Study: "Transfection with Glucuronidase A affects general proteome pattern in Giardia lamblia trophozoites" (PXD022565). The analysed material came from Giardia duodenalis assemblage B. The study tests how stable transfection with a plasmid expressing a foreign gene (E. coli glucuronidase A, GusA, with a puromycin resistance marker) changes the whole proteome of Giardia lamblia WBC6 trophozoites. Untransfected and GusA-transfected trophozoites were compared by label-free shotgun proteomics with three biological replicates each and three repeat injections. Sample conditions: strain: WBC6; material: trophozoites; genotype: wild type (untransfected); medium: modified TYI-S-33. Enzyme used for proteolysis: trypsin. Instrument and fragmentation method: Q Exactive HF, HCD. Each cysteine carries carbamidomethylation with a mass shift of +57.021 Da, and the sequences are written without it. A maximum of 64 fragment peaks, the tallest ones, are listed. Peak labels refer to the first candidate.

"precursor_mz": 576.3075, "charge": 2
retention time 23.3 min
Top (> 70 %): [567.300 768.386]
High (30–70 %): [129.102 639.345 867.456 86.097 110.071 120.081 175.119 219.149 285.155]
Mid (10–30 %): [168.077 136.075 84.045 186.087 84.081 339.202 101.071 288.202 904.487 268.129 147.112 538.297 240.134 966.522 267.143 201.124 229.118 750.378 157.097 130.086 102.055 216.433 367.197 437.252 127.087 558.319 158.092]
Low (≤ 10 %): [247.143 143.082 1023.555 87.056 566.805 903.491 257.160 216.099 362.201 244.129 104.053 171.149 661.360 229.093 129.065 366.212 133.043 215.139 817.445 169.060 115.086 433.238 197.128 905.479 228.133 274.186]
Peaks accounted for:
immonium E-H2O	84.045
a1	101.071
immonium E	102.055
GV-CO internal	129.102
immonium Y	136.075
GV internal	157.097
a2	158.092
b2-H2O	168.077
b2-NH3	169.060
y1	175.119
b2	186.087
VE-CO internal	201.124
VE internal	229.118
a3	257.160
b3-H2O	267.143
b3-NH3	268.129
y2	274.186
b3	285.155
b4-H2O	366.212
b4-NH3	367.197
y3	437.252
y4	538.297
p-H2O^2	567.300
y5	639.345
y6-H2O	750.378
y6	768.386
y7	867.456
y8	966.522
y9	1023.555
Suggested sequence: QGVVETTYVR - near certain, 99%
Modifications: none | Calculated mass: 1150.5982 Da | Error: +1.9 ppm | Cleavages seen: 9 of 9 | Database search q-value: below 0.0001 | Protein: RNA helicase (QR46_4242, A0A132NNW3) | Position in protein: 295-304 | Species: Giardia duodenalis